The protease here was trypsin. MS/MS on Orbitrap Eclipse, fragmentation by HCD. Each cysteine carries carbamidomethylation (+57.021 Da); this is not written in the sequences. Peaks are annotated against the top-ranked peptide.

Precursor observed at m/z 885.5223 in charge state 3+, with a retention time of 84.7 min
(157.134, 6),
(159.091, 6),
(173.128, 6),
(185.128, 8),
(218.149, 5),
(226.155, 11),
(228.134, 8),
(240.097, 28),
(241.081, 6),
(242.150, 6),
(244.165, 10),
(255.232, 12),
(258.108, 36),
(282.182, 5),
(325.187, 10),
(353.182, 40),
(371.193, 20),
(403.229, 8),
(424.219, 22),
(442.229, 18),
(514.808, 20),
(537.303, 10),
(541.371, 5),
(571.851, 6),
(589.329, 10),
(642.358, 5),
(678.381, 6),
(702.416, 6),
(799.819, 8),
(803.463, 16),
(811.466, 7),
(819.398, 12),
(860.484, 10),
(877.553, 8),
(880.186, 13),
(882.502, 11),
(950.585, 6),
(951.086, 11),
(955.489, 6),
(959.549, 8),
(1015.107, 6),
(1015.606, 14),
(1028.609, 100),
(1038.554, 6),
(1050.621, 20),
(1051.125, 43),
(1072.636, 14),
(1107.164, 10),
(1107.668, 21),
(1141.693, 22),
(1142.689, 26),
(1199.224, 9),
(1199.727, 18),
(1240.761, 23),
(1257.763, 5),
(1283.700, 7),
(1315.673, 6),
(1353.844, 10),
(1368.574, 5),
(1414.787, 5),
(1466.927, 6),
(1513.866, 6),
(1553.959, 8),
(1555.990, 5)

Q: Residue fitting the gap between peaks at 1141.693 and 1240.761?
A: The residue mass of valine (V) is 99.068, which matches the gap of 99.068.

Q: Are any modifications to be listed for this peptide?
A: No reportable modification.

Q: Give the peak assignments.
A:
y2 +AK	218.149
y4 +NA	403.229
y6 +SV	589.329
y7 +L	702.416
y8 +T	803.463
y10 +PK	1028.609
y10++	514.808
y11 +I	1141.693
y12 +V	1240.761
y13 +L	1353.844
y14 +L	1466.927
y15 +S	1553.959
y18++ +FAK	950.585
y19++ +E	1015.107
y20++ +A	1050.621
y21++ +I	1107.164
y22++ +A	1142.689
y23++ +L	1199.224
y23+++	799.819
b2 +EQ	258.108
b3 +L	371.193
b4 +A	442.229
b13	1414.787
b14 +V	1513.866
b2-H2O	240.097
b2-NH3	241.081
b3-H2O	353.182
b4-H2O	424.219
b5-H2O	537.303
b9-H2O	955.489
b12-H2O	1283.700
b12-H2O++	642.358
int(LA-CO)	157.134
int(LA)	185.128
int(PK)	226.155
int(QL)	242.150
y18++ 13C	951.086
y20++ 13C	1051.125
y21++ 13C	1107.668
y23++ 13C	1199.727

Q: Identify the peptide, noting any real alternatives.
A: EQLAIAEFAKSLLVIPKTLSVNAAK
Estimated confidence: confident, 99%